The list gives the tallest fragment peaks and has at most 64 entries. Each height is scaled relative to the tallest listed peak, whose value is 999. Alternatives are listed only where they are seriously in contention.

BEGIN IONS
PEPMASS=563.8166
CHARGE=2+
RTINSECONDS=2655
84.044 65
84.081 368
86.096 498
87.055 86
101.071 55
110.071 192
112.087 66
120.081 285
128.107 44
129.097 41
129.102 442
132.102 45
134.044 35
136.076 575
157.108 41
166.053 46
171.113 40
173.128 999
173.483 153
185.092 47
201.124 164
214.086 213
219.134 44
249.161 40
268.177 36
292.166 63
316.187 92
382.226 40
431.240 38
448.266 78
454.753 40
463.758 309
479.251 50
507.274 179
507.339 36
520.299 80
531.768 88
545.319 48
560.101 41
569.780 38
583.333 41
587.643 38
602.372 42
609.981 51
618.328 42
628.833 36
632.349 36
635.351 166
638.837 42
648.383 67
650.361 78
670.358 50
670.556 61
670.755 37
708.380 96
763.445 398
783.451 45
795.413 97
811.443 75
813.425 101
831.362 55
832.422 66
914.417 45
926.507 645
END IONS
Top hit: SLYKRYPSL
Reliability: 0.99
Formula: C53H83N13O14
Backbone bonds with an ion: 8 of 8
Neutral mass: 1125.619 Da
Fragment matches:
imm K-NH3 84.081
imm L/I 86.096
imm R-NH3 112.087
y1 132.102
imm Y 136.076
a2 173.128
PS internal 185.092
b2 201.124
y2 219.134
YK internal 292.166
y3 316.187
y6++ 382.226
YKR internal 448.266
b7++ 454.753
y7++ 463.758
y4 479.251
y8++ 520.299
KRYP internal 545.319
y5-NH3 618.328
y5 635.351
b5 648.383
y6 763.445
a6 783.451
b6 811.443
y7 926.507

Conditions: The sample is from Homo sapiens. Recorded for this sample: run type: fraction series; strain: SK-N-MC expressing HLA-A*02:01; material: cells; health: Ewing sarcoma; treatment: interferon gamma; dose: 100 IU/mL; time: 24 h; extract: HLA class I peptides (bb7.2 immunoprecipitation); fraction: 8. The peptides were analyzed without enzymatic digestion. Recorded with HCD fragmentation (instrument: Orbitrap Fusion).